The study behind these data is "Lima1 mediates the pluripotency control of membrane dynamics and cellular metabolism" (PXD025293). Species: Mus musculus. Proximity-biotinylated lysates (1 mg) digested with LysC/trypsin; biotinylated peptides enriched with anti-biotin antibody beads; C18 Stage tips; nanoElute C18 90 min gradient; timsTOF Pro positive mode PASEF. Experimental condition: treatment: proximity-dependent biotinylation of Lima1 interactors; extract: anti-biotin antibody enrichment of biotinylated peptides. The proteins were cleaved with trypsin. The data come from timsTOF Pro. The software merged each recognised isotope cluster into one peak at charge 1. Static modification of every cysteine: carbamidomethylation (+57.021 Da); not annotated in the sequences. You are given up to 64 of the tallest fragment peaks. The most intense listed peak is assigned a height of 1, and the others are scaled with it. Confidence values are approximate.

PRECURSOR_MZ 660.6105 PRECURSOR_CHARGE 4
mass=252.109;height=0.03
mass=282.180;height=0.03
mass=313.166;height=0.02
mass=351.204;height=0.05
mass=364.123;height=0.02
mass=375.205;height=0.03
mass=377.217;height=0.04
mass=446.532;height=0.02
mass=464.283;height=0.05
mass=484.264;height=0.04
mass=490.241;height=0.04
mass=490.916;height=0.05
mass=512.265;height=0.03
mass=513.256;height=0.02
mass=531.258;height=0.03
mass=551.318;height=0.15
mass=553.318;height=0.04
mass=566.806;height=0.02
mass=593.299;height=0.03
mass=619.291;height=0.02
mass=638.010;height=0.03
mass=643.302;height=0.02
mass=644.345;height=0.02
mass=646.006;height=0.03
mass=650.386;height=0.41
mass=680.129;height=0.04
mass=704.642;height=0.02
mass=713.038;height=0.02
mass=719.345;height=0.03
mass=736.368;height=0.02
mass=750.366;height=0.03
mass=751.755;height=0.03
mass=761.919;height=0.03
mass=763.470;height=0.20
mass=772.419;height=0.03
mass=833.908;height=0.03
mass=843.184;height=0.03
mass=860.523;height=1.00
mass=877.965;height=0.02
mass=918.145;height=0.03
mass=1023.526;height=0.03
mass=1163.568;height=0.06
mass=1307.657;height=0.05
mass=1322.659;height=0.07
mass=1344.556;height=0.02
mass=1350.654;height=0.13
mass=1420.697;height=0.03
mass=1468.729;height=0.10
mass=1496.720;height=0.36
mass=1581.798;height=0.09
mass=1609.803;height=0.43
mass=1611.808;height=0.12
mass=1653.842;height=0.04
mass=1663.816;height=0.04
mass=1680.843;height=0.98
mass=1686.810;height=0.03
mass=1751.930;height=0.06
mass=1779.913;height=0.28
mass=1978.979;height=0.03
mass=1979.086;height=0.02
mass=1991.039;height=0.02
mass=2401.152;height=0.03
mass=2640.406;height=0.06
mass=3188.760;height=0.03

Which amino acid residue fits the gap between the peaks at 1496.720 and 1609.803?
The distance between the peaks is 113.083, which fits the residue mass of leucine or isoleucine (L/I), 113.084.

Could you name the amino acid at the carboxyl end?
Lysine (K)

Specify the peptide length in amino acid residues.
A total of 22 residues.

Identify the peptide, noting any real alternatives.
#1 FLNHFANYRWFLAVPLVSLGFK: firm

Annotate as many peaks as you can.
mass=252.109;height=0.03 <int NH>
mass=282.180;height=0.03 <unknown>
mass=313.166;height=0.02 <unknown>
mass=351.204;height=0.05 <y3>
mass=364.123;height=0.02 <unknown>
mass=375.205;height=0.03 <b3>
mass=377.217;height=0.04 <unknown>
mass=446.532;height=0.02 <unknown>
mass=464.283;height=0.05 <y4>
mass=484.264;height=0.04 <a4>
mass=490.241;height=0.04 <unknown>
mass=490.916;height=0.05 <unknown>
mass=512.265;height=0.03 <b4>
mass=513.256;height=0.02 <unknown>
mass=531.258;height=0.03 <unknown>
mass=551.318;height=0.15 <y5>
mass=553.318;height=0.04 <unknown>
mass=566.806;height=0.02 <unknown>
mass=593.299;height=0.03 <unknown>
mass=619.291;height=0.02 <unknown>
mass=638.010;height=0.03 <unknown>
mass=643.302;height=0.02 <unknown>
mass=644.345;height=0.02 <unknown>
mass=646.006;height=0.03 <unknown>
mass=650.386;height=0.41 <y6>
mass=680.129;height=0.04 <unknown>
mass=704.642;height=0.02 <unknown>
mass=713.038;height=0.02 <unknown>
mass=719.345;height=0.03 <unknown>
mass=736.368;height=0.02 <unknown>
mass=750.366;height=0.03 <unknown>
mass=751.755;height=0.03 <unknown>
mass=761.919;height=0.03 <unknown>
mass=763.470;height=0.20 <y7>
mass=772.419;height=0.03 <unknown>
mass=833.908;height=0.03 <unknown>
mass=843.184;height=0.03 <unknown>
mass=860.523;height=1.00 <y8>
mass=877.965;height=0.02 <unknown>
mass=918.145;height=0.03 <unknown>
mass=1023.526;height=0.03 <unknown>
mass=1163.568;height=0.06 <b9>
mass=1307.657;height=0.05 <unknown>
mass=1322.659;height=0.07 <unknown>
mass=1344.556;height=0.02 <unknown>
mass=1350.654;height=0.13 <unknown>
mass=1420.697;height=0.03 <unknown>
mass=1468.729;height=0.10 <a11>
mass=1496.720;height=0.36 <b11>
mass=1581.798;height=0.09 <unknown>
mass=1609.803;height=0.43 <b12>
mass=1611.808;height=0.12 <unknown>
mass=1653.842;height=0.04 <unknown>
mass=1663.816;height=0.04 <b13-17>
mass=1680.843;height=0.98 <b13>
mass=1686.810;height=0.03 <unknown>
mass=1751.930;height=0.06 <unknown>
mass=1779.913;height=0.28 <b14>
mass=1978.979;height=0.03 <unknown>
mass=1979.086;height=0.02 <unknown>
mass=1991.039;height=0.02 <unknown>
mass=2401.152;height=0.03 <unknown>
mass=2640.406;height=0.06 <unknown>
mass=3188.760;height=0.03 <unknown>

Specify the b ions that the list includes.
b3, b4, b9, b11, b12, b13 and b14.

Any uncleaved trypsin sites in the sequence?
Yes, 1: after R9.

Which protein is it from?
NADH dehydrogenase [ubiquinone] 1 alpha subcomplex subunit 9, mitochondrial (Ndufa9, Q9DC69), residues 213 to 234.